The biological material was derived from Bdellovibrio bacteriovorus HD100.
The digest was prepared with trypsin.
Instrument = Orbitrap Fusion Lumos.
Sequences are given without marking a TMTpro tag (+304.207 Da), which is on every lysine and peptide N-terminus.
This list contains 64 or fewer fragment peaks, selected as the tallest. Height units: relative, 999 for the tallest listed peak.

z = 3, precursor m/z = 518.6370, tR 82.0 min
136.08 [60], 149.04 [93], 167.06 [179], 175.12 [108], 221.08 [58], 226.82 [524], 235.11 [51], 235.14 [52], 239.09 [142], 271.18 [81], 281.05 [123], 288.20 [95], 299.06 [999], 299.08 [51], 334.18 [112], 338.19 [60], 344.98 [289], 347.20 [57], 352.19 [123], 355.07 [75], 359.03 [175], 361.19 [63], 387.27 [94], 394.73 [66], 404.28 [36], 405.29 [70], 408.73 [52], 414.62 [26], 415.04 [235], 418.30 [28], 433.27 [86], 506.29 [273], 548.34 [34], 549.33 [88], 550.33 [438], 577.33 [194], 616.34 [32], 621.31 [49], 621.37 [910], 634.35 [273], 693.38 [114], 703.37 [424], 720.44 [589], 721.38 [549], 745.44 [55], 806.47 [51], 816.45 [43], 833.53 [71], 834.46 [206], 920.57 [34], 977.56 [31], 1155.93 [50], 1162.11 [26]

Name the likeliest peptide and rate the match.
#1 GSGAGSLVAYVLR (prob. 0.99)

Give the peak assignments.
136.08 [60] imm(Y), 149.04 [93] none, 167.06 [179] none, 175.12 [108] y_1+, 221.08 [58] none, 226.82 [524] none, 235.11 [51] AY internal, 235.14 [52] none, 239.09 [142] none, 271.18 [81] y_2-NH3+, 281.05 [123] none, 288.20 [95] y_2+, 299.06 [999] none, 299.08 [51] none, 334.18 [112] VAY internal, 338.19 [60] none, 344.98 [289] none, 347.20 [57] none, 352.19 [123] none, 355.07 [75] none, 359.03 [175] none, 361.19 [63] none, 387.27 [94] y_3+, 394.73 [66] none, 404.28 [36] none, 405.29 [70] none, 408.73 [52] none, 414.62 [26] none, 415.04 [235] none, 418.30 [28] none, 433.27 [86] none, 506.29 [273] b_3+, 548.34 [34] none, 549.33 [88] a_4+, 550.33 [438] y_4+, 577.33 [194] b_4+, 616.34 [32] b_5-H2O+, 621.31 [49] none, 621.37 [910] y_5+, 634.35 [273] b_5+, 693.38 [114] a_6+, 703.37 [424] b_6-H2O+, 720.44 [589] y_6+, 721.38 [549] b_6+, 745.44 [55] none, 806.47 [51] a_7+, 816.45 [43] b_7-H2O+, 833.53 [71] y_7+, 834.46 [206] b_7+, 920.57 [34] none, 977.56 [31] none, 1155.93 [50] none, 1162.11 [26] none